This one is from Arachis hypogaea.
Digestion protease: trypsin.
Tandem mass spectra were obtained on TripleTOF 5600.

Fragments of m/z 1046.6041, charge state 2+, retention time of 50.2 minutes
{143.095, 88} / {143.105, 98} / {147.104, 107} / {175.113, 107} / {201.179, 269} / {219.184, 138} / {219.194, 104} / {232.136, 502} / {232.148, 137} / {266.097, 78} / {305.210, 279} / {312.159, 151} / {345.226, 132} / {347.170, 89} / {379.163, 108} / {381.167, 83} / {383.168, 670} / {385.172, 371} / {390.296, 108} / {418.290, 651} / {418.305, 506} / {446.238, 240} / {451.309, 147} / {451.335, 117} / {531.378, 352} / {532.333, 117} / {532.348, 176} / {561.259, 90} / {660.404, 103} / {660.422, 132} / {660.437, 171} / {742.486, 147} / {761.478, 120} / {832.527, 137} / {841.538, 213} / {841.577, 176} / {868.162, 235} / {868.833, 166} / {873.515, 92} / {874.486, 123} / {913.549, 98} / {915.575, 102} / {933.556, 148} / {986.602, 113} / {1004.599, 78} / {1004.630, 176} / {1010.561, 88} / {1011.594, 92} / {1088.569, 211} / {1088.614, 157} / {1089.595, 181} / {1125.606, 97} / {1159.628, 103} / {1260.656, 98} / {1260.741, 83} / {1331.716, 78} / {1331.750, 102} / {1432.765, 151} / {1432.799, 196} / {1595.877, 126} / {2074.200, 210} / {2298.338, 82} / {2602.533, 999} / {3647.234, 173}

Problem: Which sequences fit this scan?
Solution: [+304.2054]-LIETATAPIFAVDVDGR
Estimated confidence: 0.99

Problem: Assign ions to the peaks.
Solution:
232.136  y2 +GR
347.170  y3 +D
446.238  y4 +V
561.259  y5 +D
1088.569  y10
1159.628  y11 +A
1260.656  y12 +T
1331.716  y13 +A
1432.765  y14 +T
418.290  b1 +[+304.2054]-L
531.378  b2 +I
660.422  b3 +E
761.478  b4 +T
933.556  b6 +AT
1004.599  b7 +A
390.296  a1
305.210  intact tag

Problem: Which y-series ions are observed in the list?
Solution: y2, y3, y4, y5, y10, y11, y12, y13 and y14.